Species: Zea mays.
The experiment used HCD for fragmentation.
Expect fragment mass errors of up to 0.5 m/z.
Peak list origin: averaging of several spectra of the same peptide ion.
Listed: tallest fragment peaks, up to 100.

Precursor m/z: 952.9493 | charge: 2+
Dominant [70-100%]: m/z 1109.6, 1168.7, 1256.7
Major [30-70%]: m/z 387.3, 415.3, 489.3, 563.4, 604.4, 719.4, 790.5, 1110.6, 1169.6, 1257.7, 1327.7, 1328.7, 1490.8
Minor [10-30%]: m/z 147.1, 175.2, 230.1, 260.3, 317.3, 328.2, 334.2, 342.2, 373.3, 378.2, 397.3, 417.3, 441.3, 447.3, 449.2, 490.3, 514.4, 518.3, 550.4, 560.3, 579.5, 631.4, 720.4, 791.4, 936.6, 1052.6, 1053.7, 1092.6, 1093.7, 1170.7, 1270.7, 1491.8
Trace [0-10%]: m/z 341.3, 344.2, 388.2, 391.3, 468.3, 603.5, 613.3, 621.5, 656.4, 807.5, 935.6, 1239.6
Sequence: SIDVYAFGVYADDNDLK
Conf.: 99%
Calculated monoisotopic mass: 1903.8840 Da
Matched intensity: 72%
Backbone bonds with an ion: 11 of 16
Peak annotations: y1 at 147.1; y2 at 260.3; a4 at 387.3; b4-18 at 397.3; b4 at 415.3; y8-18(2+) at 468.3; y4 at 489.3; y4 M+1 at 490.3; a5 at 550.4; b5-18 at 560.3; y5 at 604.4; b6-18 at 631.4; y6 at 719.4; y6 M+1 at 720.4; y7 at 790.5; y7 M+1 at 791.4; y8-18 or b9-17 at 935.6; y9 at 1052.6; y9 M+1 at 1053.7; y10-17 at 1092.6; y10 at 1109.6; y10 M+1 at 1110.6; b11-18 at 1168.7; b11-18 M+1 at 1169.6; y11-17 at 1239.6; y11 at 1256.7; y11 M+1 at 1257.7; y12 at 1327.7; y12 M+1 at 1328.7; y13 at 1490.8; y13 M+1 at 1491.8